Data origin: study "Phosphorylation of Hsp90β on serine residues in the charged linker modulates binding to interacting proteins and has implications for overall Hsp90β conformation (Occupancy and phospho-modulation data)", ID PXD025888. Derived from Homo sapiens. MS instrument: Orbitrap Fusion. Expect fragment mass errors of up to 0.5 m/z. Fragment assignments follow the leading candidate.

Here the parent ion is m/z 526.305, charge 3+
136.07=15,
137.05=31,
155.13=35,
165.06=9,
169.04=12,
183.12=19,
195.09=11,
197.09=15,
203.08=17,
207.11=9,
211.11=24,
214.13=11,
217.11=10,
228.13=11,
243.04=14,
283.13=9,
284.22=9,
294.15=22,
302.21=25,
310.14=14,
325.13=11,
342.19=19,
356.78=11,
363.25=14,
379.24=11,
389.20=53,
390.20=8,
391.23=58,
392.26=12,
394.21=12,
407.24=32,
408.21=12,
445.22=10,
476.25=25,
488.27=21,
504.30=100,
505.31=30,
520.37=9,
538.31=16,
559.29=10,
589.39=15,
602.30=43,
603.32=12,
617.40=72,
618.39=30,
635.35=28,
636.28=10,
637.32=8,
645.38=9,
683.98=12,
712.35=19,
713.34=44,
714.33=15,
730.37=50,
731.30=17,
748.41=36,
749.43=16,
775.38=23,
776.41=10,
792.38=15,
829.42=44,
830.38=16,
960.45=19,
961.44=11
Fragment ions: y1-H2O 137.05 | y1 155.13 | a2 183.12 | y3 2+ 195.09 | b2 211.11 | y2 302.21 | y3 389.20 | y3 isotope 390.20 | y4 488.27 | b5 504.30 | b5 isotope 505.31 | prec-H2O 3+ 520.37 | a6 589.39 | y5 602.30 | y5 isotope 603.32 | b6 617.40 | b6 isotope 618.39 | y11 2+ 635.35 | y12 2+ 683.98 | y6-H2O or b13 2+ 712.35 | y6-NH3 713.34 | y6-NH3 isotope 714.33 | y6 730.37 | y6 isotope 731.30 | b7 748.41 | b7 isotope 749.43 | y7 829.42 | y7 isotope 830.38 | y8 960.45 | y8 isotope 961.44
Assignment: IPPPVIMVQNVSFK(+8), near certain, 99%
Modified residues: a heavy SILAC label on K14; From protein: ATP-binding cassette sub-family F member 2 (ABCF2, Q9UG63); Location: 391-404; Organism: Homo sapiens; Measured neutral mass: 1575.893 Da; Order taken from the database: I1-P2, P4-V5